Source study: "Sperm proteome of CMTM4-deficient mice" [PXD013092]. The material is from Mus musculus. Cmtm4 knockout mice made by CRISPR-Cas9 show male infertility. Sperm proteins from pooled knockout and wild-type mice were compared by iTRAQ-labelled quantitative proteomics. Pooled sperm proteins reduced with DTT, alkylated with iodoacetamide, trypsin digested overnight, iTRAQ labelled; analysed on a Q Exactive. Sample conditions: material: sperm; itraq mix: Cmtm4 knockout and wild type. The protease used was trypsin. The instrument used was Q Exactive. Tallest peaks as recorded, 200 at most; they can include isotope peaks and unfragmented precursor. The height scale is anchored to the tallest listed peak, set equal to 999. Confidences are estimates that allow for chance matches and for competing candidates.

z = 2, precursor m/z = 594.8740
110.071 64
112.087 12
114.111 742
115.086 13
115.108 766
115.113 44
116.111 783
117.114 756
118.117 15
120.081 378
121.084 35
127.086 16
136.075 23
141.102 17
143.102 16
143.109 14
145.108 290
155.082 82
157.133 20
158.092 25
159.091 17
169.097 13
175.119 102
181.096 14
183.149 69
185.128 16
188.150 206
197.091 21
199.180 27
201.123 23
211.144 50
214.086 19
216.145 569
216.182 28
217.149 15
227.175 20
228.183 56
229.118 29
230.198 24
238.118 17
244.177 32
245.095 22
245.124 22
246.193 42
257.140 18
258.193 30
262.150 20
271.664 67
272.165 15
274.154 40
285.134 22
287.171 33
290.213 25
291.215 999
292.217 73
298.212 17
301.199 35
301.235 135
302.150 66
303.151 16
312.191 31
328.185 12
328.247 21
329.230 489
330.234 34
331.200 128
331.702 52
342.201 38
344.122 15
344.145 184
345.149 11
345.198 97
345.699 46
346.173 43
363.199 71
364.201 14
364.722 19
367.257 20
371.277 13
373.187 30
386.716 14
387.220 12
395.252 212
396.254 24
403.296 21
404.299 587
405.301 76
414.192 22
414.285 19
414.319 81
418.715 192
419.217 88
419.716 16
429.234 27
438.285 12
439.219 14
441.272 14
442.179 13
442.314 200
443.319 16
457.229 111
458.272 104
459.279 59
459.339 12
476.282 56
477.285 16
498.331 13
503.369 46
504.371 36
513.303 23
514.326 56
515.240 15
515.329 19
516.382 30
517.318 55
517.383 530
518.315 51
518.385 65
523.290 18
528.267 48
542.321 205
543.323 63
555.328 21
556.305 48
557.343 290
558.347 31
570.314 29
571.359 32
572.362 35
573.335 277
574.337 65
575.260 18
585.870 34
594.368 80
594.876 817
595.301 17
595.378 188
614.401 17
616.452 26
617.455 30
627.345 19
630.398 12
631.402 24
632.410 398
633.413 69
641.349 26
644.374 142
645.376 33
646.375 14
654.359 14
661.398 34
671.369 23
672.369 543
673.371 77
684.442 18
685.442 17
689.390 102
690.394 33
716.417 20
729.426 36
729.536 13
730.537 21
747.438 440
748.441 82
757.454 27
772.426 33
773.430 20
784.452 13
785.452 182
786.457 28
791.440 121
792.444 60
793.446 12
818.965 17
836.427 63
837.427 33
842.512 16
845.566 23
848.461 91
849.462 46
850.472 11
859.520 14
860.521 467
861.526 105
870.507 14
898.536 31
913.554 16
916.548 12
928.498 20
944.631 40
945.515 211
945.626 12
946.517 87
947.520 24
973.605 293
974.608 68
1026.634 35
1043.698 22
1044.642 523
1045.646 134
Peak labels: 114.111 -> tag reporter | 115.108 -> tag reporter | 115.113 -> tag reporter | 116.111 -> tag reporter | 117.114 -> tag reporter | 118.117 -> tag reporter isotope | 145.108 -> intact tag | 188.150 -> a1 | 199.180 -> internal IL-CO | 201.123 -> internal LD-CO | 216.145 -> b1 | 217.149 -> b1 isotope | 227.175 -> internal IL | 229.118 -> internal LD | 291.215 -> y1 | 292.217 -> y1 isotope | 301.235 -> a2 | 329.230 -> b2 | 330.234 -> b2 isotope | 342.201 -> internal ILD | 344.145 -> internal LDD | 345.149 -> internal LDD isotope | 404.299 -> y2 | 405.301 -> y2 isotope | 414.319 -> a3 | 442.314 -> b3 | 443.319 -> b3 isotope | 457.229 -> internal ILDD | 517.383 -> y3 | 518.385 -> y3 isotope | 557.343 -> b4 | 558.347 -> b4 isotope | 585.870 -> p-H2O 2+ | 594.876 -> p 2+ | 595.378 -> p 2+ isotope | 614.401 -> y4-H2O | 632.410 -> y4 | 633.413 -> y4 isotope | 644.374 -> a5 | 645.376 -> a5 isotope | 646.375 -> a5 2nd isotope | 654.359 -> b5-H2O | 672.369 -> b5 | 673.371 -> b5 isotope | 729.426 -> y5-H2O | 747.438 -> y5 | 748.441 -> y5 isotope | 757.454 -> a6 | 785.452 -> b6 | 786.457 -> b6 isotope | 842.512 -> y6-H2O | 860.521 -> y6 | 861.526 -> y6 isotope | 898.536 -> b7 | 973.605 -> y7 | 974.608 -> y7 isotope
Matches:
1) [+144.1021]-AILDDLLK[+144.1021]	high, 99%
Chemical formula: C49[13C]6H97N11[15N]2O15 | Monoisotopic mass: 1187.7369 Da | Share of listed intensity explained: 65% | Backbone bonds with an ion: 7 of 7 | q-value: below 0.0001 | From protein: Long-chain-fatty-acid--CoA ligase 1 (Acsl1, P41216) | Observed mass: 1187.733 Da | Stretches of unproven order: none